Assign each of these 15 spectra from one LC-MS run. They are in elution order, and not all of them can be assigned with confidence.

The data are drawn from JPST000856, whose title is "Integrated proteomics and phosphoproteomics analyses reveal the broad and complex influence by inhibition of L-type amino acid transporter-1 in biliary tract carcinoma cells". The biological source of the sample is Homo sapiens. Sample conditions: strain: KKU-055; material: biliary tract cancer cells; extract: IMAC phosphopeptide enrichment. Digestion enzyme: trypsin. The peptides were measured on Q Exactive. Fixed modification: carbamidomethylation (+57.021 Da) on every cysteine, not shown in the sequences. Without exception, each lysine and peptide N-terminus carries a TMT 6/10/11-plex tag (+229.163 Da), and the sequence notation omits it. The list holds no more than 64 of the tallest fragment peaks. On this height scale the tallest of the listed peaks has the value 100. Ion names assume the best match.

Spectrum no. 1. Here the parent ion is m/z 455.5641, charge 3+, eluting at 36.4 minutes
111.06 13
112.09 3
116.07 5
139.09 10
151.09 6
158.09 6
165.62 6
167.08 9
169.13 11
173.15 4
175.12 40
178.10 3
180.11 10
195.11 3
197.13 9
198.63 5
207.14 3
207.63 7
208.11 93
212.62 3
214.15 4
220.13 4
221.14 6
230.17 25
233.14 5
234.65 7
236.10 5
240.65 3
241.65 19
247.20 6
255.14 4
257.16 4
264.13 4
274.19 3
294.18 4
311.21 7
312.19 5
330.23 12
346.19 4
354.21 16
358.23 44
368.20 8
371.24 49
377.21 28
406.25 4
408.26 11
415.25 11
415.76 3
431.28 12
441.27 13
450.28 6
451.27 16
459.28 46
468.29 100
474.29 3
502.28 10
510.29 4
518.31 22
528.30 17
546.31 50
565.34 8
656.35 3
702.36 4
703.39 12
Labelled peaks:
imm R-17: 112.09
y1-17: 158.09
internal-PV-28: 169.13
y1: 175.12
internal-PP: 195.11
internal-PV: 197.13
intact tag: 230.17
y4^2+: 234.65
y2-17: 257.16
y2: 274.19
internal-PPV: 294.18
a1: 330.23
y3-17: 354.21
b1: 358.23
y3: 371.24
a2: 431.28
b2-18: 441.27
y4-18: 450.28
y4-17: 451.27
b2: 459.28
y4: 468.29
a3: 518.31
b3-18: 528.30
b3: 546.31
y5: 565.34
b5-98: 702.36
Best match: QTSSS(ph)PPPVR - 0.85; else QTSS(ph)SPPPVR - 0.15
The peaks do not settle the modification site.
Theoretical neutral mass: 1363.6700 Da
Protein match: Serine/arginine repetitive matrix protein 1 (SRRM1, Q8IYB3)
Measured neutral mass: 1363.670 Da
Stretches of unproven order: S4-S5

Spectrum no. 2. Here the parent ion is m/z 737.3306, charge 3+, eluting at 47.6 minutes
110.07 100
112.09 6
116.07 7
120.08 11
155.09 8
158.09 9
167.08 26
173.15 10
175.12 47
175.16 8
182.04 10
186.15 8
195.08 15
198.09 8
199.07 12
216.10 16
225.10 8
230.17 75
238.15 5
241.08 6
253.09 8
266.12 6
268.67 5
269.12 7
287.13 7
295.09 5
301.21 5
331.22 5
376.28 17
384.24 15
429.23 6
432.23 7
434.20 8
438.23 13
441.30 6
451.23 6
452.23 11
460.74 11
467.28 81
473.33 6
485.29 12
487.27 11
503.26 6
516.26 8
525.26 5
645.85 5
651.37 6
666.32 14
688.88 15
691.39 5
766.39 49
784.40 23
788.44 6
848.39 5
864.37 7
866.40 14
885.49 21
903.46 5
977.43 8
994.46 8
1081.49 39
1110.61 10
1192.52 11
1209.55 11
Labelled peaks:
imm H: 110.07
imm R-17: 112.09
imm F: 120.08
y1-17: 158.09
y1: 175.12
internal-QS-18: 198.09
internal-QS: 216.10
internal-DH-28: 225.10
intact tag: 230.17
internal-DH: 253.09
internal-HQ: 266.12
y2-17: 287.13
b2: 384.24
y3-17: 434.20
y3: 451.23
b7-98^2+: 452.23
b3-18: 467.28
b3: 485.29
b8-98^2+: 516.26
b5-98: 651.37
y5: 666.32
b6-98: 766.39
y7-18: 848.39
b6: 864.37
y7: 866.40
b7-98: 903.46
y8-17: 977.43
y8: 994.46
y9: 1081.49
y10-17: 1192.52
y10: 1209.55
Best match: PGTPS(ph)DHQSQEASQFER - 0.75; else PGT(ph)PSDHQSQEASQFER - 0.25
The peaks do not settle the modification site.
Protein match: GRB10-interacting GYF protein 2 (GIGYF2, Q6Y7W6)
Measured neutral mass: 2208.970 Da

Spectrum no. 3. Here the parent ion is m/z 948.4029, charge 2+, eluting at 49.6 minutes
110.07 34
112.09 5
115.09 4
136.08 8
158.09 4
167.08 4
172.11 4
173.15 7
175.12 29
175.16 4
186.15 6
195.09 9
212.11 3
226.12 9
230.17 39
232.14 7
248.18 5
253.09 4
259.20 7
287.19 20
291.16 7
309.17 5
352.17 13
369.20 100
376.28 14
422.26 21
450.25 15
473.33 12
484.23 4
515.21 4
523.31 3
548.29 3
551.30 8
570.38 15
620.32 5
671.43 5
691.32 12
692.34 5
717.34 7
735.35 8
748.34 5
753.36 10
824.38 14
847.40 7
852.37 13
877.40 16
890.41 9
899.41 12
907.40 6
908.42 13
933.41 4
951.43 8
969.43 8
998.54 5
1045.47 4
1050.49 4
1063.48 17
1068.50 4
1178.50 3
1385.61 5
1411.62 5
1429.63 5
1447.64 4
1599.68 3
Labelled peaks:
imm H: 110.07
imm R-17: 112.09
imm Y: 136.08
y1-17: 158.09
y1: 175.12
internal-HG: 195.09
intact tag: 230.17
y2: 232.14
internal-DH: 253.09
a1: 259.20
b1: 287.19
y3-17: 352.17
y3: 369.20
a2: 422.26
b2: 450.25
y4: 484.23
a3: 523.31
b3: 551.30
b4-98: 620.32
b5-98: 735.35
y6: 748.34
y7: 847.40
parent-98^2+: 899.41
b7-98: 951.43
y9-18: 1045.47
b8-98: 1050.49
y9: 1063.48
y10: 1178.50
b11-98: 1429.63
Best match: GYTS(ph)DSEVYTDHGR - 0.95
Theoretical neutral mass: 1894.7937 Da
Protein match: Golgi-specific brefeldin A-resistance guanine nucleotide exchange factor 1 (GBF1, Q92538)
Measured neutral mass: 1894.791 Da
Stretches of unproven order: S6-E7, Y9-T10

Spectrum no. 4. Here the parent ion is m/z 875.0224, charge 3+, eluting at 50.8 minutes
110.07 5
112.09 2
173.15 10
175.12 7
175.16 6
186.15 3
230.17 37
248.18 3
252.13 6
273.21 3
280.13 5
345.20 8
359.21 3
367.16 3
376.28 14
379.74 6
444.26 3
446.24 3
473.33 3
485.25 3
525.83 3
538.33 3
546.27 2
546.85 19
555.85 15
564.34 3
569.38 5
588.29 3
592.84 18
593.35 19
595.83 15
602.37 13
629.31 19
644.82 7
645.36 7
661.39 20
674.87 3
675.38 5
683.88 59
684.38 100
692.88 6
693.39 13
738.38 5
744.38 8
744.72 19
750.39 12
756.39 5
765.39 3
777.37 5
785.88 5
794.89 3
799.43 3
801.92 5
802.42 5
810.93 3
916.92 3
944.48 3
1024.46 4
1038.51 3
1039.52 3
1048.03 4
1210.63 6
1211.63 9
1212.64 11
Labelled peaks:
imm H: 110.07
imm R-17: 112.09
intact tag: 230.17
b1: 345.20
y1: 376.28
b8-98^2+: 485.25
b4: 546.27
y3: 564.34
b5-98: 629.31
y4: 661.39
Best match: DGSGT(ph)PSRHS(ph)LS(ph)GSS(ph)PGMK - 0.20; else DGSGT(ph)PSRHSLS(ph)GS(ph)S(ph)PGMK - 0.20; else DGSGT(ph)PSRHS(ph)LSGS(ph)S(ph)PGMK - 0.15
The peaks do not settle the modification site.
Measured neutral mass: 2622.045 Da

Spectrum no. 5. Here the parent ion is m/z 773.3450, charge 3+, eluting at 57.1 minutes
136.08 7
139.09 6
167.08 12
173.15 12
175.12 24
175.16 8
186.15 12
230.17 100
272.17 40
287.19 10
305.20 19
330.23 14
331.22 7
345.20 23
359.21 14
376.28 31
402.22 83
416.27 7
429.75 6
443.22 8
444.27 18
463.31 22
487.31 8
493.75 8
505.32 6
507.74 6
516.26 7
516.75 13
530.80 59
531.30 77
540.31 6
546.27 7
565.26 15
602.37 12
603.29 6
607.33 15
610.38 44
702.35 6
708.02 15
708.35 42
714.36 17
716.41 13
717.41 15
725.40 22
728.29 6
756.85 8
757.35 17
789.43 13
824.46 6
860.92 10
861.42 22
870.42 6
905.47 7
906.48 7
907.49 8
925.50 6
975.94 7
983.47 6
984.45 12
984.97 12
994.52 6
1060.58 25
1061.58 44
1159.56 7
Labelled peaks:
intact tag: 230.17
b1: 287.19
y1: 376.28
b2: 402.22
b8-98^2+: 443.22
y2: 463.31
b9-98^2+: 507.74
y3: 610.38
y4: 725.40
Best match: GN(deam)GS(ph)GGSRENS(ph)TVDFSK - 0.90
Theoretical neutral mass: 2317.0030 Da
Protein match: Sodium bicarbonate cotransporter 3 (SLC4A7, Q9Y6M7)
Measured neutral mass: 2317.013 Da
Stretches of unproven order: G3-V13

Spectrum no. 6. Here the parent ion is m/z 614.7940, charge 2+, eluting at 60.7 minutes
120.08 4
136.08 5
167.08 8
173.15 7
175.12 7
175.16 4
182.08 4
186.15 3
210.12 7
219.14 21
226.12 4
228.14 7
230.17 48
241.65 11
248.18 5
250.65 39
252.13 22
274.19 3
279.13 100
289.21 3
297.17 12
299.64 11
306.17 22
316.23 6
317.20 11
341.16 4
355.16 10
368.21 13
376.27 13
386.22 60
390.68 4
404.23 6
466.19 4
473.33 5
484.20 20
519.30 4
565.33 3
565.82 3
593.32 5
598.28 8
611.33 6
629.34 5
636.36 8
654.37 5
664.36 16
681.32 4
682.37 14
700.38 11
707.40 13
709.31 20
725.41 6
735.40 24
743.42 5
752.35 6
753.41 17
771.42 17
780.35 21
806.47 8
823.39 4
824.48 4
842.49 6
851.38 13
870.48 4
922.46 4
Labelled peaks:
imm Y: 136.08
y1: 182.08
intact tag: 230.17
y2: 279.13
a1: 289.21
b1: 317.20
b2-98: 386.22
b2-18: 466.19
b2: 484.20
b4-98: 611.33
a4: 681.32
b5-98: 682.37
b4: 709.31
a5: 752.35
b6-98: 753.41
b5: 780.35
a6: 823.39
b6: 851.38
Best match: SS(ph)PQAAVPY - 0.99
Theoretical neutral mass: 1227.5740 Da
Protein match: Activity-dependent neuroprotector homeobox protein (ADNP, Q9H2P0)
Measured neutral mass: 1227.573 Da
Stretches of unproven order: P3-Q4

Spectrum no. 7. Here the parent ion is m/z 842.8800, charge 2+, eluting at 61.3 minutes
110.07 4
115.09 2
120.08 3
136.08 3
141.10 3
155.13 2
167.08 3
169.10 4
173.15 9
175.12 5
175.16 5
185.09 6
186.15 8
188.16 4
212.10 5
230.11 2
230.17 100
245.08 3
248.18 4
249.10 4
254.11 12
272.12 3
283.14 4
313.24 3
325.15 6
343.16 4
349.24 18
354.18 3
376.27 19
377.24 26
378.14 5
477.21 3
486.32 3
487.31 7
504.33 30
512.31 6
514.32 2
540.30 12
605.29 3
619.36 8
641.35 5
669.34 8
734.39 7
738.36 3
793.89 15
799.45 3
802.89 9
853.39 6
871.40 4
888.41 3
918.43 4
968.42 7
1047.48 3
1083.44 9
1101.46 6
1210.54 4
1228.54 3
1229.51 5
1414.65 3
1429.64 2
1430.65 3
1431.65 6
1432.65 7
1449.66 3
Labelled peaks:
imm F: 120.08
imm Y: 136.08
intact tag: 230.17
a1: 349.24
y1: 376.27
b1: 377.24
y2-18: 486.32
y2-17: 487.31
y2: 504.33
a2: 512.31
b2: 540.30
y3: 619.36
a3: 641.35
b3: 669.34
y4: 734.39
b4-98: 738.36
parent-98^2+: 793.89
b5-98: 853.39
y6-98: 918.43
b6-98: 968.42
y7-98: 1047.48
b7-98: 1083.44
y8-98: 1210.54
Best match: FYES(ph)DDDQK - 0.99
Theoretical neutral mass: 1683.7435 Da
Protein match: AP-3 complex subunit beta-1 (AP3B1, O00203)
Measured neutral mass: 1683.745 Da
Stretches of unproven order: S4-D5

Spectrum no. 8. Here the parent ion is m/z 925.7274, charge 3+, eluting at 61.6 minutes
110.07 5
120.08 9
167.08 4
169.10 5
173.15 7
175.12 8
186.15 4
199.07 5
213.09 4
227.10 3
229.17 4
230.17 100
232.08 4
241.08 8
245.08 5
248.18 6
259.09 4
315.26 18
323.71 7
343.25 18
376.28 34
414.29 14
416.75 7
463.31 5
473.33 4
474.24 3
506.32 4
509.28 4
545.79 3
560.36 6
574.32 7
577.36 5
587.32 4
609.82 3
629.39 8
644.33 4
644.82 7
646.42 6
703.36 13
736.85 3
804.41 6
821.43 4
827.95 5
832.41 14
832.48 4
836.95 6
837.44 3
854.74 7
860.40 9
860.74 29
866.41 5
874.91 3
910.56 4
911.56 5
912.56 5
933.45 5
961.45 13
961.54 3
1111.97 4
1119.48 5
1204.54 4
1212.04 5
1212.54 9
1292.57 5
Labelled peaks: -
Best match: unassigned
Measured neutral mass: 2774.160 Da

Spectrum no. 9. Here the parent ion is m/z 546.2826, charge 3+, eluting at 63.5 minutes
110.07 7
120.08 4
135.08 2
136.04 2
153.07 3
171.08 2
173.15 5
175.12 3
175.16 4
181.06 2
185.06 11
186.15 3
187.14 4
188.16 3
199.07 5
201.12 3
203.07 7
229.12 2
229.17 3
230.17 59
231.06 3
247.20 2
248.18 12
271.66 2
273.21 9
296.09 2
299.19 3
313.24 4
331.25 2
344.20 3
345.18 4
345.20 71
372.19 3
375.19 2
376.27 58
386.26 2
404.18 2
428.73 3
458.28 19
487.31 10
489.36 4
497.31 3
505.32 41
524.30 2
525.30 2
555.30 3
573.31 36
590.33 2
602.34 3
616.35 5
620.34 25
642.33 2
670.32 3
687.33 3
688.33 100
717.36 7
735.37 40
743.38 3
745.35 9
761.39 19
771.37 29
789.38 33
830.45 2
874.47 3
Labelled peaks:
internal-LD-28: 201.12
internal-DD-28: 203.07
internal-LD: 229.12
intact tag: 230.17
internal-DD: 231.06
b1: 345.20
y1: 376.27
b2: 458.28
y2-18: 487.31
y2: 505.32
b3-18: 555.30
b3: 573.31
y3-18: 602.34
y3: 620.34
b4-18: 670.32
b4: 688.33
y4-18: 717.36
y4: 735.37
a5: 761.39
b5-18: 771.37
b5: 789.38
y5-18: 830.45
Best match: N(deam)LDDTIDDEK - 0.99
Theoretical neutral mass: 1635.8245 Da
Measured neutral mass: 1635.826 Da
Stretches of unproven order: none

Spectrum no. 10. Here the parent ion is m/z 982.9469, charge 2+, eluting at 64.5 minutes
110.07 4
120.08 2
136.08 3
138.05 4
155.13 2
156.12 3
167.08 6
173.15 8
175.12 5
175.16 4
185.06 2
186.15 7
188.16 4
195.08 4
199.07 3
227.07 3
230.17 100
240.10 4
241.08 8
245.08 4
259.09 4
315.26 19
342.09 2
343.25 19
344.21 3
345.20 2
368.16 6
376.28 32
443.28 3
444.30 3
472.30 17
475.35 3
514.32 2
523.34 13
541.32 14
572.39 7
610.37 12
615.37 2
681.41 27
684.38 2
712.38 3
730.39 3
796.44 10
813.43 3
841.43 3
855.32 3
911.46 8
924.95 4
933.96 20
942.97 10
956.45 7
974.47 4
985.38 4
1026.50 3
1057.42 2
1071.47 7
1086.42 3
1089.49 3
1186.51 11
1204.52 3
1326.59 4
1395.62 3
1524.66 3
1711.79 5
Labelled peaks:
imm F: 120.08
internal-ED-18: 227.07
intact tag: 230.17
internal-ED: 245.08
a1: 315.26
b1: 343.25
y1: 376.28
a2: 444.30
b2: 472.30
y2: 523.34
b3-98: 541.32
y3: 610.37
y4: 681.41
b5-98: 712.38
y5: 796.44
b6-98: 841.43
y6: 911.46
parent-98^2+: 933.96
b7-98: 956.45
y7: 1026.50
b8-98: 1071.47
b9-98: 1186.51
y10: 1326.59
y11-98: 1395.62
y12-98: 1524.66
Best match: IES(ph)GNEDDDASFK - 0.99
Theoretical neutral mass: 1963.8818 Da
Protein match: Eukaryotic translation initiation factor 5B (EIF5B, O60841)
Measured neutral mass: 1963.879 Da
Stretches of unproven order: G4-E6

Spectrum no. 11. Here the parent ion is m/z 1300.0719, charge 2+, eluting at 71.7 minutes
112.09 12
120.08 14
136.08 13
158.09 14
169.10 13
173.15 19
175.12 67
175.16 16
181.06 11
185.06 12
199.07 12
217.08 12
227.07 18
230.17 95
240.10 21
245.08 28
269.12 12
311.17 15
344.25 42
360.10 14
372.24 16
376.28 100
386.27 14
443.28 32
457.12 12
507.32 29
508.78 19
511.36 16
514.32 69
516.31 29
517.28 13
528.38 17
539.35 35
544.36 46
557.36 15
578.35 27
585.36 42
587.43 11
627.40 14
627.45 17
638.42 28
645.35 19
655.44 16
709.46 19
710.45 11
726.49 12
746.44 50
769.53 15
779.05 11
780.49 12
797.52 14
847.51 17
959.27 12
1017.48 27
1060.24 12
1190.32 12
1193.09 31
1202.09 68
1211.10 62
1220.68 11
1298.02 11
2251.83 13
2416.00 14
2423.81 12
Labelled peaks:
imm R-17: 112.09
imm Y: 136.08
y1-17: 158.09
y1: 175.12
intact tag: 230.17
b1: 386.27
y4: 516.31
a3: 528.38
b3-17: 539.35
a4: 627.45
b4-17: 638.42
y5: 645.35
b4: 655.44
b5-17: 709.46
b5: 726.49
a6: 769.53
b6-17: 780.49
b6: 797.52
y8: 1017.48
Best match: RGLVAAYS(ph)GDS(ph)DNEEELVER selected as M+1 - 0.70; else RGLVAAY(ph)SGDS(ph)DNEEELVER selected as M+1 - 0.15
The peaks do not settle the modification site.
Protein match: RNA-binding protein 5 (RBM5, P52756)
Measured neutral mass: 2598.129 Da (M+1 peak)

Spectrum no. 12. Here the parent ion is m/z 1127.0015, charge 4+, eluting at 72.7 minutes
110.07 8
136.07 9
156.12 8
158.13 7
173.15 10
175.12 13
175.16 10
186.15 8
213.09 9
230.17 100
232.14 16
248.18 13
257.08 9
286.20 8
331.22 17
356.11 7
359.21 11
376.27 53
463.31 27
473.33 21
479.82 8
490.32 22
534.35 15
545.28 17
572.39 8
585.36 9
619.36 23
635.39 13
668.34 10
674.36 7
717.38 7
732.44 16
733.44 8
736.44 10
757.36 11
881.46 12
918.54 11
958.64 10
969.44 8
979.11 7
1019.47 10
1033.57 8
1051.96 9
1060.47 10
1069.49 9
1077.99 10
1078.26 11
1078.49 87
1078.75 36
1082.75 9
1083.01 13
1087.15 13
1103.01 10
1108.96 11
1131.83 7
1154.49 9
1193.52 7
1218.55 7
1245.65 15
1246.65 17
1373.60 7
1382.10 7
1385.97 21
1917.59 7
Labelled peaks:
intact tag: 230.17
a1: 331.22
b1: 359.21
y1: 376.27
y2: 490.32
b3: 545.28
y3: 619.36
y4: 732.44
b5-98: 757.36
y6: 918.54
y7: 1033.57
b15^2+: 1108.96
y9: 1245.65
y9 isotope: 1246.65
Best match: EGEET(ph)EGSEEDDKENDKT(ph)EEMPN(deam)DSVLENK selected as M+1 - 0.70; else EGEET(ph)EGS(ph)EEDDKENDKTEEMPNDSVLENK selected as M+2 - 0.05; else EGEET(ph)EGSEEDDKEN(deam)DKT(ph)EEMPNDSVLENK selected as M+1 - 0.05
Protein match: Nuclear autoantigenic sperm protein (NASP, P49321)
Measured neutral mass: 4503.977 Da (M+1 peak)

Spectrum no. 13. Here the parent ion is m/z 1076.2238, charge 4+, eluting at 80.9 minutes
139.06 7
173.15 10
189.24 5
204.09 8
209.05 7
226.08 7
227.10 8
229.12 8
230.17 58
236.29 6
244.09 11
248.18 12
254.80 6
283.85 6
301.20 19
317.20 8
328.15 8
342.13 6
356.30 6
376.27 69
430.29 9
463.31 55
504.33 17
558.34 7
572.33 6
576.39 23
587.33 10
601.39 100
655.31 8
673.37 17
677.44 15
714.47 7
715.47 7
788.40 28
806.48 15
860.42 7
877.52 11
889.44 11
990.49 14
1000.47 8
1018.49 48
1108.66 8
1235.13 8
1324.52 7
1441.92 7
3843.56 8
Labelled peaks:
internal-EP: 227.10
internal-DI: 229.12
intact tag: 230.17
internal-QD: 244.09
b1: 317.20
internal-TEP: 328.15
y1: 376.27
b2: 430.29
y2: 463.31
b3: 558.34
y3: 576.39
b4: 673.37
y4: 677.44
b5: 788.40
y5: 806.48
y6: 877.52
b6: 889.44
a7: 990.49
b7-18: 1000.47
b7: 1018.49
Best match: SLQDDTEPENGS(ph)DISSAENEQTEADQAT(ph)AAETLSK selected as M+2 - 0.15; else SLQDDTEPENGSDIS(ph)SAENEQTEADQAT(ph)AAETLSK selected as M+2 - 0.10; else SLQDDTEPENGSDISS(ph)AENEQTEADQAT(ph)AAETLSK selected as M+2 - 0.10; else SLQDDTEPENGS(ph)DIS(ph)SAENEQTEADQATAAETLSK selected as M+2 - 0.10
The peaks do not settle the modification site.
Measured neutral mass: 4300.866 Da (M+2 peak)

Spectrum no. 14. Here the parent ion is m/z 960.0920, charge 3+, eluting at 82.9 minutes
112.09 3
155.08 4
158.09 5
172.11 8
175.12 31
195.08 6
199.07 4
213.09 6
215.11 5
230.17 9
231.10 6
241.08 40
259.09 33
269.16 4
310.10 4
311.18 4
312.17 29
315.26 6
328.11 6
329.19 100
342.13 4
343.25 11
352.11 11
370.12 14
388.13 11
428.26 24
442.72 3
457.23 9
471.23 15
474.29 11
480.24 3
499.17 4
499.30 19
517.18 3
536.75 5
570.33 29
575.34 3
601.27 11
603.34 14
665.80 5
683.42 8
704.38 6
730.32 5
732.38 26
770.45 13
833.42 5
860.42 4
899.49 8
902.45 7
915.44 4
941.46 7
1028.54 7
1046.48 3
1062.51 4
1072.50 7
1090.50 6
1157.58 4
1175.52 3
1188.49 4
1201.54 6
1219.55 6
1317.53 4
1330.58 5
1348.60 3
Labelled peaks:
imm R-17: 112.09
internal-PG: 155.08
y1-17: 158.09
y1: 175.12
internal-ET-18: 213.09
y2-17: 215.11
intact tag: 230.17
internal-ET: 231.10
internal-EE-18: 241.08
internal-EE: 259.09
y3-18: 311.18
y3-17: 312.17
a1: 315.26
y3: 329.19
b1: 343.25
internal-EEE-18: 370.12
internal-EEE: 388.13
y4: 428.26
b2: 474.29
y5: 499.30
internal-EEEE: 517.18
y6: 570.33
a3: 575.34
b3: 603.34
y7: 683.42
a4: 704.38
b4: 732.38
y8: 770.45
b5: 833.42
y9: 899.49
b6-98: 902.45
y10: 1028.54
y11: 1157.58
Best match: IMEETS(ph)GM(ox)EEEEEEESIAAVPGR selected as M+1 - 0.95
Theoretical neutral mass: 2876.2184 Da
Protein match: Bromodomain adjacent to zinc finger domain protein 2A (BAZ2A, Q9UIF9)
Measured neutral mass: 2877.254 Da (M+1 peak)
Stretches of unproven order: S6-E12, P21-G22

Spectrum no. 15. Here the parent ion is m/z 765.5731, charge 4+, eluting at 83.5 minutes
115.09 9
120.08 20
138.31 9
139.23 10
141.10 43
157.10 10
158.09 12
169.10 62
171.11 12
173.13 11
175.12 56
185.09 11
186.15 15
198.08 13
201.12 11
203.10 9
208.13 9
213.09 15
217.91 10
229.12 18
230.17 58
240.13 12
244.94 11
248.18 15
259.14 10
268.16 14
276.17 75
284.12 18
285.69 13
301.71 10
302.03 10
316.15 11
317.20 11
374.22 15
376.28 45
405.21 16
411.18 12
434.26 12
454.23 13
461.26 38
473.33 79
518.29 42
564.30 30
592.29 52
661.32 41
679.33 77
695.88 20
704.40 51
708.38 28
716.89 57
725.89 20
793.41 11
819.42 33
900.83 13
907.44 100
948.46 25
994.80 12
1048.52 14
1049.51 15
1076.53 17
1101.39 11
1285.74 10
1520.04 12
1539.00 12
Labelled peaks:
internal-PA-28: 141.10
y1-17: 158.09
internal-PA: 169.10
internal-AV: 171.11
internal-SL-28: 173.13
y1: 175.12
internal-DP-28: 185.09
internal-SL: 201.12
internal-DP: 213.09
internal-LD: 229.12
intact tag: 230.17
y2-17: 259.14
internal-PAV: 268.16
y2: 276.17
internal-DPA: 284.12
internal-SLD: 316.15
b1: 317.20
b2: 374.22
y3: 405.21
internal-PAVAD: 454.23
b3: 461.26
y4: 518.29
a4: 564.30
b4: 592.29
b5-18: 661.32
b5: 679.33
y6: 704.40
y7: 819.42
b7: 907.44
y8: 948.46
y9: 1049.51
Best match: SGSMSLDPAVADGS(ph)ES(ph)ETEDSVLETR selected as M+1 - 0.95
Theoretical neutral mass: 3057.2614 Da
Protein match: Ecotropic viral integration site 5 protein homolog (EVI5, O60447)
Measured neutral mass: 3058.263 Da (M+1 peak)
Stretches of unproven order: L6-D7, P8-E17, S21-V22